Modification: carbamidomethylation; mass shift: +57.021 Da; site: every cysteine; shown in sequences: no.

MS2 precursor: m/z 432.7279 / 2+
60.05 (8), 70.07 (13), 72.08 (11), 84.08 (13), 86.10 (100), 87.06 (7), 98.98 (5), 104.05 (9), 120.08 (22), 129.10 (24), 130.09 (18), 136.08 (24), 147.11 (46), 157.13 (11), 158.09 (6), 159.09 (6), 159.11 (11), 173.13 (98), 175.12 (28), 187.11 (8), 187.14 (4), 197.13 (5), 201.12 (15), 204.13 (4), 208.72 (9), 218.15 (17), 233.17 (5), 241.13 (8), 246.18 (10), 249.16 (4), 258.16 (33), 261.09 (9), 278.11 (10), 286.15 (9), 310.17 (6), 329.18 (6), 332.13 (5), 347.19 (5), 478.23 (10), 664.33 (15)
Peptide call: SLSVMEAK (confident, 99%)
PTMs: none
Precursor mass error: -1.2 ppm
Species: Felis catus
Precursor neutral mass: 863.441 Da
Order not shown by the fragments: S1-L2, S3-V4
Labelled peaks: a1 60.05 | Imm-V 72.08 | Imm-K-NH3 84.08 | Imm-L/I 86.10 | Imm-M 104.05 | y1-H2O 129.10 | y1-NH3 130.09 | y1 147.11 | SV-CO internal 159.11 | a2 173.13 | SV internal 187.11 | b2 201.12 | y2 218.15 | ME internal 261.09 | y3-H2O 329.18 | MEA internal 332.13 | y3 347.19 | y4 478.23 | y6 664.33

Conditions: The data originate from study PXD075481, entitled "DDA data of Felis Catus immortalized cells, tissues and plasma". The analysed material came from Felis catus. Recorded for this sample: material: brain tissue; health: healthy. Protein digestion was performed with trypsin. The spectra come from Q Exactive HF, and fragmentation was by HCD.